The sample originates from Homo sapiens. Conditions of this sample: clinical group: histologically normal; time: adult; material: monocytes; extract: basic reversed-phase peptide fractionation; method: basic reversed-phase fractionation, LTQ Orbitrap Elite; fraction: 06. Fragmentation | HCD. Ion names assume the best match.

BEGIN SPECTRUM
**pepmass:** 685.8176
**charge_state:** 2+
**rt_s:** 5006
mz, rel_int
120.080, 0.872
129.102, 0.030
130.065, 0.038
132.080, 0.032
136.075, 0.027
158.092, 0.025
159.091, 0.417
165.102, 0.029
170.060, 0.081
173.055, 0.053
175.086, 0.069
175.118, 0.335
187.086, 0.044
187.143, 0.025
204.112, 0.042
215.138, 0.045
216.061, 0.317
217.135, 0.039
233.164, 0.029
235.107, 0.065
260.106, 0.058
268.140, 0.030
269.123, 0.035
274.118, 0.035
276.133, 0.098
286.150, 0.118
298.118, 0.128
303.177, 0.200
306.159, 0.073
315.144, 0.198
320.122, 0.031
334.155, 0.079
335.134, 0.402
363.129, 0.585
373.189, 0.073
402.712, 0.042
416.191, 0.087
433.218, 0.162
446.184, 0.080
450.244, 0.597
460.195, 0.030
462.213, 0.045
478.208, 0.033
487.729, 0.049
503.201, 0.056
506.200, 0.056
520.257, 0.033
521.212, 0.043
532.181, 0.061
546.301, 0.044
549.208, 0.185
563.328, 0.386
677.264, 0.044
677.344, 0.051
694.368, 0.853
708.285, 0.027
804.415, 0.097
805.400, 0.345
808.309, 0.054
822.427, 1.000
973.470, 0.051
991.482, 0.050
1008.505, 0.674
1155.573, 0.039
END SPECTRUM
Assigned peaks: 822.427 = y(6) | 120.080 = imm(F) | 694.368 = y(5) | 1008.505 = y(7) | 450.244 = y(3) | 363.129 = b(3) | 159.091 = imm(W) | 335.134 = a(3) | 563.328 = y(4) | 805.400 = y(6)-NH3 | 175.118 = y(1) | 216.061 = b(2) | 303.177 = y(2) | 315.144 = int WQ | 549.208 = b(4) | 433.218 = y(3)-NH3 | 286.150 = y(2)-NH3 | 276.133 = int FQ | 446.184 = int WQM | 334.155 = int FW | 306.159 = int FW-CO | 373.189 = int QMI | 260.106 = int QM | 808.309 = b(6) | 677.344 = y(5)-NH3 | 991.482 = y(7)-NH3 | 462.213 = int FWQ | 546.301 = y(4)-NH3 | 677.264 = b(5) | 521.212 = a(4) | 1155.573 = y(8) | 520.257 = int QMIF | 158.092 = y(1)-NH3
Proposed sequence: [Carbamyl]-GDFWQMIFQR - 99%
Modifications: carbamylation on the N-terminus | Chemical formula: C63H87N17O16S | Theoretical neutral mass: 1369.6237 Da | Mass error: -2.3 ppm | From protein: Receptor-type tyrosine-protein phosphatase C (PTPRC, P08575) | Organism: Homo sapiens | Order taken from the database: G1-D2